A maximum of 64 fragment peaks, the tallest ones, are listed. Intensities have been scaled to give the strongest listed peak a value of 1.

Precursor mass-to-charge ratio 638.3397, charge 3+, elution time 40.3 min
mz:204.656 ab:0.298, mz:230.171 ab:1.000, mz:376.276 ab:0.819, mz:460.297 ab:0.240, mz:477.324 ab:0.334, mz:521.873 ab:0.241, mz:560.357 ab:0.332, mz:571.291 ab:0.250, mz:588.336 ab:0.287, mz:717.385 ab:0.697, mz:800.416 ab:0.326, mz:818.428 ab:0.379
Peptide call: [TMT6plex]-VC[Carbamidomethyl]VETVESGVM[Oxidation]TK[TMT6plex] (90%)
PTMs: a TMT 6/10/11-plex tag on the N-terminus, carbamidomethylation on C2, oxidation on M11 and a TMT 6/10/11-plex tag on K13; Elemental formula: C75[13C]8H143N17[15N]2O27S2; Precursor mass error: -4.1 ppm; Matched intensity: 85%; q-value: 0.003; Protein match: Isocitrate dehydrogenase [NADP] (idh2, Q7ZUP6); Protein positions: 399-411; Taxon: Danio rerio; Order not shown by the fragments: V1-V3, V6-M11
Peak assignments:
y1 376.276
y2 477.324
b3 588.336
b4 717.385
b5 818.428
y2-NH3 460.297
y3-CH4SO 560.357
b5-H2O 800.416
intact tag 230.171

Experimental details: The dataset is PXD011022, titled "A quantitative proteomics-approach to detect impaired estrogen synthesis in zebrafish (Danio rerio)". This one is from Danio rerio. Proteins were cut into peptides with trypsin. The instrument was Q Exactive.